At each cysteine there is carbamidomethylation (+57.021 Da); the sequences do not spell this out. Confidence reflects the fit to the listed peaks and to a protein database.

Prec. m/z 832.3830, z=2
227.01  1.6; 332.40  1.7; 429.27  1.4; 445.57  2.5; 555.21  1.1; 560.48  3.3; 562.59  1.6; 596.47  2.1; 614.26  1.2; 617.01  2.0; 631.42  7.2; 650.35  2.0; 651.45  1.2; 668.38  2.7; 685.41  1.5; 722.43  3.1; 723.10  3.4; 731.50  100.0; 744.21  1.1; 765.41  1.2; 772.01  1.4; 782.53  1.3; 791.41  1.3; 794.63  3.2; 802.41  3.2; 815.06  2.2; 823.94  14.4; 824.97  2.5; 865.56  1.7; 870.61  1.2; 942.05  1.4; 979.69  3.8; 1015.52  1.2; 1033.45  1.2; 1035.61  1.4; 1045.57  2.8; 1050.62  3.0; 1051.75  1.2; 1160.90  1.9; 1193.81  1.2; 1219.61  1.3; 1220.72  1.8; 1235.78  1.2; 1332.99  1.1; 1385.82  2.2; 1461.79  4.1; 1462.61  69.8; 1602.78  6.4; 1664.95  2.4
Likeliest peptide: TTPEGQANAYADLQGK
ID confidence: 99%
Formula: C70H110N20O27; Mass error: -20.1 ppm; Intensity explained: 48%; Backbone bonds with an ion: 7 of 15; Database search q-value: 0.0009; Taxon: Desulfonema limicola; Measured neutral mass: 1662.751 Da
Assignments: 445.57 (y4) | 560.48 (y5) | 631.42 (y6) | 794.63 (y7) | 979.69 (y9) | 1050.62 (y10) | 1461.79 (y14) | 731.50 (y14^2) | 722.43 (y14-H2O^2) | 596.47 (b6-H2O) | 668.38 (b7-NH3) | 1051.75 (y10 M+1)

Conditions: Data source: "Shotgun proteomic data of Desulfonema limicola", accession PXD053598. Sample: Desulfonema limicola str. Jadebusen. Sample conditions: strain: Jadebusen; material: cells; extract: whole-cell urea/thiourea lysate, tryptic in-solution digest (shotgun). Proteolytic enzyme: trypsin. The measurements were made on Bruker Daltonics amaZon series. Expect fragment mass errors of up to 0.5 m/z.